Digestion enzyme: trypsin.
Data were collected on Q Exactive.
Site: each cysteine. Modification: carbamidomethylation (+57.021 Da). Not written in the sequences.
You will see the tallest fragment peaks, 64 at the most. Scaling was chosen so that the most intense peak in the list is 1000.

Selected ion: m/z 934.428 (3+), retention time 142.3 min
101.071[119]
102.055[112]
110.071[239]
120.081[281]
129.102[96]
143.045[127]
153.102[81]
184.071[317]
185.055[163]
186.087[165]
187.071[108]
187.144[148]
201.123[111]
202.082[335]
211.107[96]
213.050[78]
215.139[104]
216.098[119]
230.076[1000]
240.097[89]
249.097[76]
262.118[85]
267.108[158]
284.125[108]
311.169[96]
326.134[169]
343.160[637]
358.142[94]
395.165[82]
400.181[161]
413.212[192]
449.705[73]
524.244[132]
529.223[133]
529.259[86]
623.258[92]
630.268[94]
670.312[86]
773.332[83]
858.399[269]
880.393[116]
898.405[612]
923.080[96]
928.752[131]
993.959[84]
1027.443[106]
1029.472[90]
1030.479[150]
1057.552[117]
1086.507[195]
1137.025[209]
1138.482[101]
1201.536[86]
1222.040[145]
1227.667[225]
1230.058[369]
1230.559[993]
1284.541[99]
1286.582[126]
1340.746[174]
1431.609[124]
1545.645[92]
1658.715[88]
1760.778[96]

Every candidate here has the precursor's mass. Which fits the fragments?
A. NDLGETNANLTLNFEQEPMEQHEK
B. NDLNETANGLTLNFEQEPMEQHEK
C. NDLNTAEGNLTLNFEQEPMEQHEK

(A)

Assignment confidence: 0.99
Peak identities: 413.212 = y3 +HEK; 670.312 = y5 +EQ; 898.405 = y7 +PM; 449.705 = y7++; 1027.443 = y8 +E; 1284.541 = y10 +EQ; 1431.609 = y11 +F; 1545.645 = y12 +N; 773.332 = y12++; 1658.715 = y13 +L; 880.393 = y14++ +T; 993.959 = y16++ +NL; 1029.472 = y17++ +A; 1086.507 = y18++ +N; 1137.025 = y19++ +T; 1201.536 = y20++ +E; 1230.058 = y21++ +G; 1286.582 = y22++ +L; 230.076 = b2 +ND; 343.160 = b3 +L; 400.181 = b4 +G; 529.223 = b5 +E; 630.268 = b6 +T; 129.102 = y1-H2O; 524.244 = y4-NH3; 1138.482 = y9-NH3; 213.050 = b2-NH3; 326.134 = b3-NH3; 202.082 = a2; 928.752 = precursor-NH3+++; 186.087 = int NA; 187.071 = int GE; 187.144 = int LT-CO; 215.139 = int LT; 216.098 = int TN; 249.097 = int HE-H2O; 262.118 = int NF; 267.108 = int HE; 358.142 = int EPM; 395.165 = int EQH; 623.258 = int PMEQH; 101.071 = Q immonium; 102.055 = E immonium; 110.071 = H immonium; 120.081 = F immonium; 1230.559 = y21++ iso1